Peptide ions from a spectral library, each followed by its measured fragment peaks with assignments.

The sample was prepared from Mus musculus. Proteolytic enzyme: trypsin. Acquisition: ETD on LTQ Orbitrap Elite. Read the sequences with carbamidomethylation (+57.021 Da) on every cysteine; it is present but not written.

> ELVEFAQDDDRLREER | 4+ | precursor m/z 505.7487
  m/z=159.100, y=100.0, label=z1
  m/z=931.949, y=89.1, label=c15++
  m/z=417.185, y=70.0, label=z3
  m/z=981.479, y=68.5
  m/z=802.905, y=55.9, label=c13++
  m/z=288.143, y=54.7, label=z2
  m/z=444.258, y=53.4
  m/z=479.253, y=53.0, label=z7++
  m/z=775.372, y=48.2
  m/z=1064.489, y=46.5, label=c9
  m/z=758.396, y=44.8
  m/z=359.229, y=41.4, label=c3
  m/z=831.884, y=41.1, label=z13++
  m/z=867.426, y=39.7, label=c14++
  m/z=536.766, y=37.9, label=z8++
  m/z=767.361, y=35.9, label=z12++
  m/z=488.271, y=33.7, label=c4
  m/z=757.895, y=32.0
  m/z=949.460, y=30.7, label=c8
  m/z=594.280, y=30.0, label=z9++
  m/z=834.435, y=29.8, label=c7
  m/z=706.376, y=24.8, label=c6
  m/z=958.507, y=22.9, label=z7+H
  m/z=654.326, y=20.8
  m/z=1863.908, y=20.1
  m/z=573.287, y=20.0, label=z4
  m/z=421.740, y=19.5, label=z6++
  m/z=980.480, y=19.2
  m/z=693.829, y=18.0, label=z11++
  m/z=635.339, y=17.1, label=c5
  m/z=1962.946, y=16.1
  m/z=1534.724, y=15.9, label=z12+H
  m/z=1073.535, y=15.0, label=z8+H
  m/z=725.357, y=14.9, label=c12++ isotope
  m/z=1188.562, y=14.8, label=z9+H
  m/z=343.688, y=14.1, label=z5++
  m/z=1663.770, y=14.0, label=z13+H
  m/z=1179.517, y=13.8, label=c10
  m/z=1516.782, y=13.5
  m/z=1605.801, y=13.4
  m/z=724.855, y=13.3, label=c12++
  m/z=1449.709, y=12.8
  m/z=1316.615, y=12.4, label=z10+H
  m/z=687.376, y=12.2, label=z5+H
  m/z=938.456, y=11.3
  m/z=701.833, y=10.8
  m/z=686.373, y=10.5, label=z5
  m/z=1335.620, y=10.4, label=c11
  m/z=1448.715, y=10.3
  m/z=1550.740, y=10.3
  m/z=287.147, y=10.2, label=z4++
  m/z=1961.954, y=9.5
  m/z=843.477, y=9.3, label=z6+H
  m/z=433.202, y=9.1, label=y3
  m/z=591.326, y=9.1
  m/z=979.986, y=8.9
  m/z=1862.934, y=8.9
  m/z=1734.853, y=8.7
  m/z=1387.648, y=8.6, label=z11+H
  m/z=1515.798, y=8.5
  m/z=972.475, y=8.4
  m/z=501.494, y=8.2
  m/z=881.917, y=8.2
  m/z=702.360, y=8.0
  m/z=260.160, y=7.9, label=c2
  m/z=749.882, y=7.8
  m/z=840.395, y=7.8
  m/z=560.261, y=7.6
  m/z=175.119, y=7.5, label=y1
Confidence in the match: confident